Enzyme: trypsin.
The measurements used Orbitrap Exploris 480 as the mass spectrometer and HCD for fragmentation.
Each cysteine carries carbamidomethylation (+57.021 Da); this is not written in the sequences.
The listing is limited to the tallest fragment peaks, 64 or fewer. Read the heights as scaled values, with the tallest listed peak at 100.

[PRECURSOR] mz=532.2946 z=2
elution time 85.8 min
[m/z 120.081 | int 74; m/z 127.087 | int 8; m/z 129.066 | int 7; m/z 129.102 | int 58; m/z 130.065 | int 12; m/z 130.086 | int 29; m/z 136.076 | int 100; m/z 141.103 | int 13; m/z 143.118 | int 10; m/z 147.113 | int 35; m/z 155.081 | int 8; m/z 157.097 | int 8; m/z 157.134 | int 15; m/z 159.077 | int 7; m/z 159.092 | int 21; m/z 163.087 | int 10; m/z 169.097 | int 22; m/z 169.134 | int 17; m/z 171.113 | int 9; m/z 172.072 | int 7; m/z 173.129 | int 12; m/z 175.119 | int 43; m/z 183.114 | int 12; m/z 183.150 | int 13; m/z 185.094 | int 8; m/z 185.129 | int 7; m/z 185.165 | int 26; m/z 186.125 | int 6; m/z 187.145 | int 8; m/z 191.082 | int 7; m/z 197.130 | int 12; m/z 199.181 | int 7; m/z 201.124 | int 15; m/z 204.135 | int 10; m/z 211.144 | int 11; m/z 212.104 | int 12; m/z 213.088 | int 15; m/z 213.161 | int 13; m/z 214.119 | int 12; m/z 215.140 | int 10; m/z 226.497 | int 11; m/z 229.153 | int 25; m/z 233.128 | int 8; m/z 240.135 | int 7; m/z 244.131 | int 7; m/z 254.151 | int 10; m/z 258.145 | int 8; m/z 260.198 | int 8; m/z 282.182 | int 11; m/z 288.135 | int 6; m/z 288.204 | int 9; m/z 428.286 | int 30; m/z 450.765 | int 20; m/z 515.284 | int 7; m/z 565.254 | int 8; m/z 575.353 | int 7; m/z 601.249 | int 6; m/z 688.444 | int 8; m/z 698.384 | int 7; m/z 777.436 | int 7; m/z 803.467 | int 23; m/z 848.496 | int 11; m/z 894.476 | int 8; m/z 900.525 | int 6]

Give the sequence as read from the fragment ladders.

The precursor appears at m/z 532.2946 with charge 2+; its neutral mass is 1062.575 Da.

y ladder as read from the C-terminus, with water plus a proton (19.018) as the base:
y1 147.113: +128.095 = K
y2 260.198: +113.085 = L/I
y4 428.286: +168.088 = maybe A + P; order not shown
y5 575.353: +147.067 = F
y6 688.444: +113.091 = L/I
y7 803.467: +115.023 = D
y8 900.525: +97.058 = P
Last y -> MH+ (whole peptide): 163.06 = Y

That gives YPDLF[168.088]LK; these steps do not settle the rest. Mass does not tell L from I, so L stands for either.

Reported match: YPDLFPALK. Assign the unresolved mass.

168.088 Da is PA, whose residues add up to 168.090.
The peptide's calculated mass is 1062.575 Da.

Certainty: near certain
Peak identities: 136.08 [Imm-Y], 120.08 [Imm-F], 129.10 [y1-H2O], 147.11 [y1], 428.29 [y4], 130.09 [y1-NH3], 803.47 [y7], 450.77 [y8²⁺], 282.18 [int. PAL], 260.20 [y2], 688.44 [y6], 233.13 [a2], 575.35 [y5], 900.53 [y8]